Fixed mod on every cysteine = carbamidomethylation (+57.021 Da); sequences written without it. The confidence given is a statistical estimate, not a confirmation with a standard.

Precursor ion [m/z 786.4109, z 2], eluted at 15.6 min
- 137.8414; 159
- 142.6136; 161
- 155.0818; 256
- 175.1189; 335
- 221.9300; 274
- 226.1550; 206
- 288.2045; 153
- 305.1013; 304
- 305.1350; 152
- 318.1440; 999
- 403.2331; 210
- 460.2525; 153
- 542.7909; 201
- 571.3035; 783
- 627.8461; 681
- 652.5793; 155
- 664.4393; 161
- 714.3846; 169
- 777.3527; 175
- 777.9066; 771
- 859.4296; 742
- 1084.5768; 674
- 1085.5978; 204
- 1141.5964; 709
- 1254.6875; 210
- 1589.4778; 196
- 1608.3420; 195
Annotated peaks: {"y1 +R": 175.12, "y7": 859.43, "y9 +PK": 1084.58, "y9++": 542.79, "y10 +G": 1141.60, "y10++": 571.30, "y11 +L": 1254.69, "y11++": 627.85, "b2 +GP": 155.08, "b3 +Y": 318.14, "prec-NH3++": 777.91, "int(PK)": 226.16}
Candidates:
1) GPYLGPKPSEENKR, probability 90%
Precursor error: -2.0 ppm | From protein: Calponin-homology (CH) domain-containing protein (PSYICH_LOCUS6789, A0A9P0GE06) | Location: 130-143 | Taxon: Psylliodes chrysocephalus | Stretches of unproven order: G1-P2, P6-K7, P8-K13

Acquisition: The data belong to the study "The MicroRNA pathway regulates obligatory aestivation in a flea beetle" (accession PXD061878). The biological source of the sample is Psylliodes chrysocephalus. The sample: material: whole body, adult females (pool of 4). Digestion was done with trypsin. Peptides were fragmented with HCD and the spectra were recorded on Q Exactive.